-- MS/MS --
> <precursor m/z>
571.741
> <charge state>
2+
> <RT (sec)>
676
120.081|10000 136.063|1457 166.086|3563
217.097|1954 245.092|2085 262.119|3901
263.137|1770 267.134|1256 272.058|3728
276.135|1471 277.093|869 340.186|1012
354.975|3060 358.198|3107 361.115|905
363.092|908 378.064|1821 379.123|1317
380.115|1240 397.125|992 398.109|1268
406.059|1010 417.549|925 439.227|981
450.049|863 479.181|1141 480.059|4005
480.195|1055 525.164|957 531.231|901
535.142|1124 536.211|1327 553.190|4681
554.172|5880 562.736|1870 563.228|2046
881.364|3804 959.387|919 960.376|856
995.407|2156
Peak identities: 166.086 [y1 +F] | 267.134 [y2 +T] | 881.364 [y8] | 995.407 [y9 +N] | 262.119 [b2 +FN] | 245.092 [b2-NH3] | 959.387 [b9-H2O] | 960.376 [b9-NH3] | 480.195 [b9-H2O²⁺] | 562.736 [precursor-H2O²⁺] | 563.228 [precursor-NH3²⁺] | 120.081 [imm. F]
Ranked matches:
#1 FNSDTHSSTF, 90%
PTMs: none
Chemical formula: C49H67N13O19
Share of listed intensity explained: 40%
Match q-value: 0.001
Protein's organism: Homo sapiens
Stretches of unproven order: S3-S8

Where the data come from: The sample analysed here came from Homo sapiens. Experimental condition: strain: A375; material: melanoma cells; genotype: wild type; extract: MHC class I immunopeptides (mild acid elution); method: Orbitrap Astral, data dependent acquisition. Measurement was carried out with no protease digestion. Fragmentation was done with HCD.